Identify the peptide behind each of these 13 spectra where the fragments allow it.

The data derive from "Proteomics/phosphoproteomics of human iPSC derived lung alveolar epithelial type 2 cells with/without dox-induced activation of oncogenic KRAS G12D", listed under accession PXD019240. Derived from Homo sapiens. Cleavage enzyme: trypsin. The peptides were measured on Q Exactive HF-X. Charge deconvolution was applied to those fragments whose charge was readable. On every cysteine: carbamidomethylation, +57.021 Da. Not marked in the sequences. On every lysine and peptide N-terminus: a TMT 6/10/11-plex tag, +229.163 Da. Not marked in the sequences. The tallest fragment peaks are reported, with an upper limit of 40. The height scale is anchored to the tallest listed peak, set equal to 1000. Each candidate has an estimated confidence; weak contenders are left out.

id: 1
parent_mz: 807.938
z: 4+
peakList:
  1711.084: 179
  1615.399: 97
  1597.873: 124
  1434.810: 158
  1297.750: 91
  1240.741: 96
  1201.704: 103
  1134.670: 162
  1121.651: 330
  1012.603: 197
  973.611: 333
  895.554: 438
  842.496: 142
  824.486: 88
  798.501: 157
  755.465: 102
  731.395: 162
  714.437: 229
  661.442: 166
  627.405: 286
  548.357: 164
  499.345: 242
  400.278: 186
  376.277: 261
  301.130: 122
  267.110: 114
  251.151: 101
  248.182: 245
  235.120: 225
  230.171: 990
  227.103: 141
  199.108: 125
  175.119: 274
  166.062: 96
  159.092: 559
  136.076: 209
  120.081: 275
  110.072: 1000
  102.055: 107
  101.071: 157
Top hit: LGVQQSLGWVHYMIHEPEPHILLFR [firm]
Fragment matches:
immonium Q: 101.071
immonium E: 102.055
immonium H: 110.072
immonium F: 120.081
immonium Y: 136.076
immonium W: 159.092
y1: 175.119
int. EP-CO: 199.108
int. EP: 227.103
cleaved tag: 230.171
int. PH: 235.120
int. IH: 251.151
int. HE: 267.110
int. HY: 301.130
b2: 400.278
b3: 499.345
y4: 548.357
b4: 627.405
y5: 661.442
b5: 755.465
y6: 798.501
b6-H2O: 824.486
b6: 842.496
y7: 895.554
b8: 1012.603
y9: 1121.651
b10: 1297.750
b11: 1434.810
b12: 1597.873

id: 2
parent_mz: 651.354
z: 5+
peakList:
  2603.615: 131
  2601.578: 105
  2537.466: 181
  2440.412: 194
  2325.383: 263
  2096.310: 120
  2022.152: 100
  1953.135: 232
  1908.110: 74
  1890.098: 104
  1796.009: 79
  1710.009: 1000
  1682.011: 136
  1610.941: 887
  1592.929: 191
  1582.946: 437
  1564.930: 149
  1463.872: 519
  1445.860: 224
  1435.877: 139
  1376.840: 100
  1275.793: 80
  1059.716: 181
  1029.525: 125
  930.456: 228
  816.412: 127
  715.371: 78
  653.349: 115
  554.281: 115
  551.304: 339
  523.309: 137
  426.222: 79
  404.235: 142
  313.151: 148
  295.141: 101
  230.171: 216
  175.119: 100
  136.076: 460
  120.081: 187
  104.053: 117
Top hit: KKDSETSFVPTNMAVNYVQHNR [firm]
Fragment matches:
immonium M: 104.053
immonium F: 120.081
immonium Y: 136.076
y1: 175.119
cleaved tag: 230.171
int. PTN-H2O: 295.141
int. PTN: 313.151
y3: 426.222
y4: 554.281
y5: 653.349
y6: 816.412
y7: 930.456
y8: 1029.525
b3: 1059.716
b5: 1275.793
b6: 1376.840
a7: 1435.877
b7-H2O: 1445.860
b7: 1463.872
a8: 1582.946
b8-H2O: 1592.929
b8: 1610.941
a9: 1682.011
b9: 1710.009
b11-H2O: 1890.098
b11: 1908.110
b12: 2022.152

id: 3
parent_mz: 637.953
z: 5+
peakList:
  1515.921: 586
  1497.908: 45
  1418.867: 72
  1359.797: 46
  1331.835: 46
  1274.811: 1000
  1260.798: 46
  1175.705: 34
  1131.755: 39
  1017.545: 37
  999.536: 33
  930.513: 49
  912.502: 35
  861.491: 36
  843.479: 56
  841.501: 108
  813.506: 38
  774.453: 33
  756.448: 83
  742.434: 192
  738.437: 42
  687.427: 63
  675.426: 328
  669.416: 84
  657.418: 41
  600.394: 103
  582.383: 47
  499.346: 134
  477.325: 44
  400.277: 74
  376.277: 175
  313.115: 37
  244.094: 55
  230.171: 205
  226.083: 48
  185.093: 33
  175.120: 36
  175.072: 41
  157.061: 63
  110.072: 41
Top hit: VAVTSSSSSSSSSSSIPSAEKVPTTK [firm]
Fragment matches:
int. SS-H2O: 157.061
int. SS: 175.072
int. PS: 185.093
cleaved tag: 230.171
y1: 376.277
b2: 400.277
y2: 477.325
b3: 499.346
b4-H2O: 582.383
b4: 600.394
y4-H2O: 657.418
b5-H2O: 669.416
y4: 675.426
b5: 687.427
int. PSAEK: 742.434
b6-H2O: 756.448
b6: 774.453
int. PSAEKV: 841.501
b7-H2O: 843.479
b7: 861.491
b8-H2O: 930.513
b9-H2O: 1017.545
y6: 1131.755
y7: 1260.798
y8: 1331.835
y9: 1418.867
y10-H2O: 1497.908
y10: 1515.921

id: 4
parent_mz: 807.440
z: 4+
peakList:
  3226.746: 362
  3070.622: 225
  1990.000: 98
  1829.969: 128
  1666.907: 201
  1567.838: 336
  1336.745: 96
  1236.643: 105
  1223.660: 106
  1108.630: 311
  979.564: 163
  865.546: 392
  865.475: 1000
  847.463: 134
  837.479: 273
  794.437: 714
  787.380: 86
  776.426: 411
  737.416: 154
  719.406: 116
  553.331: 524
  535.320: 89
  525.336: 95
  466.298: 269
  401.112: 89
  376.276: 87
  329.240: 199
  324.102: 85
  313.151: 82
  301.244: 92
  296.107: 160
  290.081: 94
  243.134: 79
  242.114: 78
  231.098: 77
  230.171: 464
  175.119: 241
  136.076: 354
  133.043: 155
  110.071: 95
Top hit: QDAQDLYEAGEKKWGTDEVK [tentative]
Fragment matches:
immonium Y: 136.076
cleaved tag: 230.171
y1: 376.276
y4: 719.406
y14^3+: 776.426
b5: 787.380
precursor: 3226.746

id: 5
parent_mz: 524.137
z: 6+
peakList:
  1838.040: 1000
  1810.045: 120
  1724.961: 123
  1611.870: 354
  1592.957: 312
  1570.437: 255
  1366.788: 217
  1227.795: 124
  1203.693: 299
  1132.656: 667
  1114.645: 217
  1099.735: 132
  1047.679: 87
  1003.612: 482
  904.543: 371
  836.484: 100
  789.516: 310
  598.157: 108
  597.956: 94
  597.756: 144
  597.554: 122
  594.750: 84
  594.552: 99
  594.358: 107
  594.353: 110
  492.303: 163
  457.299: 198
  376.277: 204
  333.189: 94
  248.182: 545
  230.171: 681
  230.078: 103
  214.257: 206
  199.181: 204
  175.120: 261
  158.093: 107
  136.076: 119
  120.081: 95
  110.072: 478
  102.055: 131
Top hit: IIGAKDHASIQMNVAEVDKVTGR [good]
Fragment matches:
immonium E: 102.055
immonium H: 110.072
y1-NH3: 158.093
y1: 175.120
cleaved tag: 230.171
y3: 333.189
y5: 789.516
y6: 904.543
y7: 1003.612
y8-H2O: 1114.645
y8: 1132.656
y9: 1203.693
b11: 1592.957
a13: 1810.045
b13: 1838.040

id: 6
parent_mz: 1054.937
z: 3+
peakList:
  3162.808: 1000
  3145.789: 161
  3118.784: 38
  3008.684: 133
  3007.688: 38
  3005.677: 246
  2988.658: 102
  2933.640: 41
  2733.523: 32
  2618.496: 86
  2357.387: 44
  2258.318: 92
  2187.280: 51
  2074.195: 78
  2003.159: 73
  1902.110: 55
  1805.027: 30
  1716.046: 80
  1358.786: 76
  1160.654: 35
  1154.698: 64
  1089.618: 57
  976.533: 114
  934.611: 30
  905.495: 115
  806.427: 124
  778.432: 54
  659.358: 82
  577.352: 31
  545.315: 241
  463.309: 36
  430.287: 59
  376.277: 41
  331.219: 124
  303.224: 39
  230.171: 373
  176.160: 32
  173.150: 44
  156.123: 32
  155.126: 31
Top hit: TVDNFVALATGEKGFGYKNSK [firm]
Fragment matches:
cleaved tag: 230.171
a1: 303.224
b1: 331.219
y1: 376.277
b2: 430.287
y2: 463.309
b3: 545.315
y3: 577.352
b4: 659.358
a5: 778.432
b5: 806.427
b6: 905.495
y4: 934.611
b7: 976.533
b8: 1089.618
y6: 1154.698
b9: 1160.654
y8: 1358.786
y9: 1716.046
b13: 1805.027
y11: 1902.110
y12: 2003.159
y13: 2074.195
y14: 2187.280
y15: 2258.318
y16: 2357.387
y18: 2618.496
y19: 2733.523
precursor: 3162.808

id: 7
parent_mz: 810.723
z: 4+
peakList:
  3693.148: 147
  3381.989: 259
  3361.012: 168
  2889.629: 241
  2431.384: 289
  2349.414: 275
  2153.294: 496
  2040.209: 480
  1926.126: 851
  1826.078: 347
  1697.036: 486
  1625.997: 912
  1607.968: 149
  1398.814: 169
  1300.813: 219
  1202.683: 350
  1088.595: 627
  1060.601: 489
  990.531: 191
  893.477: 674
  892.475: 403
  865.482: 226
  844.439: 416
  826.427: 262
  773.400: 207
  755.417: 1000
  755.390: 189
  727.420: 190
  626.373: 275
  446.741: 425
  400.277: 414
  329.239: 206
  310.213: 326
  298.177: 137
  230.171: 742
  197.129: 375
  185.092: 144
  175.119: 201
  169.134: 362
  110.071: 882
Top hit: VAPEEHPVLLTEAPLNPKANREK [good]
Fragment matches:
immonium H: 110.071
cleaved tag: 230.171
int. PVL: 310.213
b1: 329.239
b2: 400.277
b6^2+: 446.741
b4: 626.373
a5: 727.420
b5: 755.417
b6: 892.475
a8: 1060.601
b8: 1088.595
y7: 1300.813
y10-NH3: 1607.968
y13: 1926.126

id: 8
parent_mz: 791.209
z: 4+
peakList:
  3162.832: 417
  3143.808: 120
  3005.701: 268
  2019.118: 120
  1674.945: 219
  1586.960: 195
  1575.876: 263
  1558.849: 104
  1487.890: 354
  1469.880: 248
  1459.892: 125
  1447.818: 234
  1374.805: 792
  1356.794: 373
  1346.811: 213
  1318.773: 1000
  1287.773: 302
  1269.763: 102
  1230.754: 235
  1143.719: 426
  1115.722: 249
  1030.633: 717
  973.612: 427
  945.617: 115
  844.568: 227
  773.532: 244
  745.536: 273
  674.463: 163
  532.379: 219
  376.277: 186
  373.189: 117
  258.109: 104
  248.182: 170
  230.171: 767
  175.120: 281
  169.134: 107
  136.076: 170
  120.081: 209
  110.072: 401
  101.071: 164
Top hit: KSVAEGLSGSLVQEPFQLATEKR [firm]
Fragment matches:
immonium Q: 101.071
immonium F: 120.081
y1: 175.120
cleaved tag: 230.171
int. QE: 258.109
int. PFQ: 373.189
y2: 532.379
b2: 674.463
a3: 745.536
b3: 773.532
b4: 844.568
a5: 945.617
b5: 973.612
b6: 1030.633
a7: 1115.722
b7: 1143.719
b8: 1230.754
b9-H2O: 1269.763
b9: 1287.773
y9: 1318.773
a10: 1346.811
b10-H2O: 1356.794
b10: 1374.805
y10: 1447.818
a11: 1459.892
b11-H2O: 1469.880
b11: 1487.890
y11-NH3: 1558.849
y11: 1575.876
b12: 1586.960
y12: 1674.945
y16: 2019.118

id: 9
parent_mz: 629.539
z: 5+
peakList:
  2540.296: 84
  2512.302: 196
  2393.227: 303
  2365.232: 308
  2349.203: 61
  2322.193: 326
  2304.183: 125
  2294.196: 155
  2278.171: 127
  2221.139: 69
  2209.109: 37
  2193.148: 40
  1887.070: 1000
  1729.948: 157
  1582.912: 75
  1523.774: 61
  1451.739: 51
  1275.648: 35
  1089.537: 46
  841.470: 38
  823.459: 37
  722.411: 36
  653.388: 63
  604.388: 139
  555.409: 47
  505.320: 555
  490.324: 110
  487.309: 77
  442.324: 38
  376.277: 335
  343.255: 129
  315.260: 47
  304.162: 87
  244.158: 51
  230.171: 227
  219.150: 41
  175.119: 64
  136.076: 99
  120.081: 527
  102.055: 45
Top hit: LFYSTFATDDRKEGMTAFVEK [firm]
Fragment matches:
immonium E: 102.055
immonium F: 120.081
immonium Y: 136.076
cleaved tag: 230.171
y2-H2O^2+: 244.158
a1: 315.260
b1: 343.255
y1: 376.277
y2-H2O: 487.309
b2: 490.324
y2: 505.320
y3: 604.388
b3: 653.388
b4-H2O: 722.411
b5-H2O: 823.459
b5: 841.470
b9: 1275.648
a15: 2193.148
b15: 2221.139
a16: 2294.196
b16-H2O: 2304.183
b16: 2322.193
a17: 2365.232
b17: 2393.227
a18: 2512.302
b18: 2540.296

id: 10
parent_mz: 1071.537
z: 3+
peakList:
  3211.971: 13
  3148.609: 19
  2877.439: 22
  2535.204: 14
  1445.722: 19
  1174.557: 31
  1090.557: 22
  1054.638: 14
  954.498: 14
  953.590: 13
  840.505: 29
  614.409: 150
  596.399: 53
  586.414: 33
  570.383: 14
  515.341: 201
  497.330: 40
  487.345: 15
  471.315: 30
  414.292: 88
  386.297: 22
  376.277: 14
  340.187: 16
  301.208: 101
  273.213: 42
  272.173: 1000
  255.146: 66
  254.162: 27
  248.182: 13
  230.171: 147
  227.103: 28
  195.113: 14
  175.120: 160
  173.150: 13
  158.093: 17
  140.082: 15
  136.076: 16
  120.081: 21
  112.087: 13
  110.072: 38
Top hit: ALTVPELTQQMFDSKNMMAACDPR [tentative] / ALTVPELTQQMFDAKNMM[Oxidation]AACDPR [speculative] / ALTVPELTQQMFDAKNM[Oxidation]MAACDPR [speculative] / ALTVPELTQQM[Oxidation]FDAKNMMAACDPR [speculative]
Fragment matches for the leading candidate:
immonium R-NH3: 112.087
immonium F: 120.081
y1-NH3: 158.093
y1: 175.120
int. PE: 227.103
cleaved tag: 230.171
y2-H2O: 254.162
y2-NH3: 255.146
y2: 272.173
a1: 273.213
b1: 301.208
int. PEL: 340.187
a2: 386.297
b2: 414.292
a3: 487.345
b3-H2O: 497.330
b3: 515.341
a4: 586.414
b4-H2O: 596.399
b4: 614.409
b6: 840.505
b7: 953.590
b8: 1054.638

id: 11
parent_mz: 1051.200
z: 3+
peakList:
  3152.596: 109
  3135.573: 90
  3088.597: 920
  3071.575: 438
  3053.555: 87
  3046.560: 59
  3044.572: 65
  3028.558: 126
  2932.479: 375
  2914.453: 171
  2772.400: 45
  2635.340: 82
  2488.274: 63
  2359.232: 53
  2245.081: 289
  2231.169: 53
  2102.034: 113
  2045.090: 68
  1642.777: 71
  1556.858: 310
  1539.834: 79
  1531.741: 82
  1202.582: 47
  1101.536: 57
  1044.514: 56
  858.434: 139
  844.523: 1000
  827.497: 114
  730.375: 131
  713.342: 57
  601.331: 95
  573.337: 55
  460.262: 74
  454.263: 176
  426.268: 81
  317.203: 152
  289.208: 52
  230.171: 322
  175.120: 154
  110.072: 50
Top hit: SHFEQWGTLTDCVVM[Oxidation]RDPNTKR [firm]
Fragment matches:
immonium H: 110.072
y1: 175.120
cleaved tag: 230.171
a1: 289.208
b1: 317.203
a2: 426.268
b2: 454.263
a3: 573.337
b3: 601.331
b4: 730.375
y5-NH3: 827.497
y5: 844.523
b5: 858.434
b6: 1044.514
b7: 1101.536
b8: 1202.582
b11: 1531.741
y11-CH4SO: 1556.858

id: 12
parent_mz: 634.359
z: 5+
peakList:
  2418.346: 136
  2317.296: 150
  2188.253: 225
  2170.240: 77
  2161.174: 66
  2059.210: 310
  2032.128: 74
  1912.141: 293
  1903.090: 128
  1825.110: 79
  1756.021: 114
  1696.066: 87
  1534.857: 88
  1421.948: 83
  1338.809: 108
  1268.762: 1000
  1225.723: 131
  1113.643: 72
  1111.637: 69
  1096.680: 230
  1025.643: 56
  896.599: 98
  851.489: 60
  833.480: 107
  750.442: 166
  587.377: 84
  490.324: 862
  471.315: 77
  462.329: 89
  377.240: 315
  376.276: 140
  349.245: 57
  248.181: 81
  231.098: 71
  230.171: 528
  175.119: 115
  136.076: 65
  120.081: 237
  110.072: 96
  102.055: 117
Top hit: FIPYTEEFSEKLEAEYKK [firm]
Fragment matches:
immonium E: 102.055
immonium F: 120.081
immonium Y: 136.076
cleaved tag: 230.171
int. TE: 231.098
a1: 349.245
y1: 376.276
b1: 377.240
a2: 462.329
b2: 490.324
b3: 587.377
b4: 750.442
b5-H2O: 833.480
b5: 851.489
y3: 896.599
y4: 1025.643
y5: 1096.680
y6: 1225.723
y7: 1338.809
y8: 1696.066
y9: 1825.110
y10: 1912.141
y11: 2059.210
y12-H2O: 2170.240
y12: 2188.253
y13: 2317.296
y14: 2418.346

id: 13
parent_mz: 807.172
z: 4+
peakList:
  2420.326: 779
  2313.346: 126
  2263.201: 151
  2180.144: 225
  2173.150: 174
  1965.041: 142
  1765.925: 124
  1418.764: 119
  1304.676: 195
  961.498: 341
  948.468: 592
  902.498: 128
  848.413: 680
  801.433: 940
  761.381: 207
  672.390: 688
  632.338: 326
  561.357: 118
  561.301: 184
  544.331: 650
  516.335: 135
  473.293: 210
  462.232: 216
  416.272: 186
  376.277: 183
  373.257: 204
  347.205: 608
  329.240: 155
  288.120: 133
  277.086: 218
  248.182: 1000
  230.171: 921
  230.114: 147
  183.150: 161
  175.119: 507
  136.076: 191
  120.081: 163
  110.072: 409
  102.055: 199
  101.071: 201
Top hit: VSGAQEM[Oxidation]VSSAKDTVATQLSEAVDATR [firm]
Fragment matches:
immonium Q: 101.071
immonium E: 102.055
y1: 175.119
int. TQ: 230.114
cleaved tag: 230.171
int. EM[Oxidation]: 277.086
int. SEA: 288.120
b1: 329.240
y3: 347.205
b2: 416.272
y4: 462.232
b3: 473.293
a4: 516.335
b4: 544.331
y5: 561.301
y6: 632.338
b5: 672.390
y7: 761.381
b6: 801.433
y8: 848.413
b7: 948.468
y9: 961.498
b15: 1965.041